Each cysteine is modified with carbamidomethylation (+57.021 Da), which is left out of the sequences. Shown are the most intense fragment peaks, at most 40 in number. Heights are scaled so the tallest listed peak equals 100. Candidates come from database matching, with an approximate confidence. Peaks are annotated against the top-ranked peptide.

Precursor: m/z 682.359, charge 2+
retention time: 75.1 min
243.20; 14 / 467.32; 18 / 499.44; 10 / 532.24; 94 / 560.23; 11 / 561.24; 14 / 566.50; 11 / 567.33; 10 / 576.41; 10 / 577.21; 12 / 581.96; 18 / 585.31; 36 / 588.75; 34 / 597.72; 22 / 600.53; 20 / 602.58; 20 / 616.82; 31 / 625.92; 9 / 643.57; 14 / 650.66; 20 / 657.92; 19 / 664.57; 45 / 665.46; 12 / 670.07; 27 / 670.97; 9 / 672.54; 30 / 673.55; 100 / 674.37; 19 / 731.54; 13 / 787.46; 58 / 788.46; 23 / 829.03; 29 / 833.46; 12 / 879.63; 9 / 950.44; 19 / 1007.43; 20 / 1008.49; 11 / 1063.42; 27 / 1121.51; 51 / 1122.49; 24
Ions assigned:
243.20	b2
560.23	b5-NH3
561.24	y10²⁺
577.21	b5
585.31	y5
616.82	y11-H2O²⁺
625.92	y11²⁺
673.55	prec-H2O²⁺
787.46	y7
788.46	y7 iso1
950.44	y8
1007.43	y9
1008.49	y9 iso1
1121.51	y10
1122.49	y10 iso1
Matches:
  IENGYTTPLLDK (almost certain, 99%)
Mods: none; Formula: C61H98N14O21; Calculated mass: 1362.7031 Da; Share of listed intensity explained: 44%; Backbone bonds with an ion: 6 of 11; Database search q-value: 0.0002; Stretches of unproven order: P8-K12

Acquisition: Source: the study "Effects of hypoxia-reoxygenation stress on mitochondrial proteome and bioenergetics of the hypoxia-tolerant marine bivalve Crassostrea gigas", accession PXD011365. Derived from Magallana gigas. The sample: material: gill mitochondria; extract: phosphoprotein-enriched mitochondrial proteins. The digestion used trypsin. Fragmentation method: CID. Fragments were measured at unit resolution, so match them within 0.5 m/z.